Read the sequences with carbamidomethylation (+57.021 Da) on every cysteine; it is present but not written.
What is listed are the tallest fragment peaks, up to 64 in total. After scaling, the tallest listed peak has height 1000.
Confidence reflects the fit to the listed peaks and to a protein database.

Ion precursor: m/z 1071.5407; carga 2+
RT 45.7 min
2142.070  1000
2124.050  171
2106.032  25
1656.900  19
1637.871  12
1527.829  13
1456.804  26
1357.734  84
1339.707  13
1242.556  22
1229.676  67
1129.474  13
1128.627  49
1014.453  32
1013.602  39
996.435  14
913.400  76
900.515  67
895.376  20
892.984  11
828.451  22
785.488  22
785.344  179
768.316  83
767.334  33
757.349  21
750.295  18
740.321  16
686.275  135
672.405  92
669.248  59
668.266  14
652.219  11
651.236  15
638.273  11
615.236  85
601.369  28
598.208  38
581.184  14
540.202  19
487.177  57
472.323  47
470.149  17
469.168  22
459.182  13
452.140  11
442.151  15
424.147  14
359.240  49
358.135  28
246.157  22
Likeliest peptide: GDNAEQAVQTDIDIAEILAR (very strong)
Modified residues: none
Intensity explained: 87%
Cleavages seen: 15 of 19
Organism: Caulobacter vibrioides
Peak labels:
246.157,y2
359.240,y3
472.323,y4
601.369,y5
672.405,y6
785.488,y7
900.515,y8
1013.602,y9
1128.627,y10
1229.676,y11
1357.734,y12
1456.804,y13
1527.829,y14
828.451,y15^2
892.984,y16^2
358.135,b4
487.177,b5
615.236,b6
686.275,b7
785.344,b8
913.400,b9
1014.453,b10
1129.474,b11
1242.556,b12
1637.871,y15-18
469.168,b5-18
470.149,b5-17
598.208,b6-17
668.266,b7-18
669.248,b7-17
767.334,b8-18
768.316,b8-17
996.435,b10-18
459.182,a5
757.349,a8
2142.070,p

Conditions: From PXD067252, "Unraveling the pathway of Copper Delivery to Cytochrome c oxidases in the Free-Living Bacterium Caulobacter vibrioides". Sample organism: Caulobacter vibrioides NA1000. Experimental condition: strain: NA1000; material: whole cells. The sample was digested using trypsin. Which instrument? timsTOF Pro.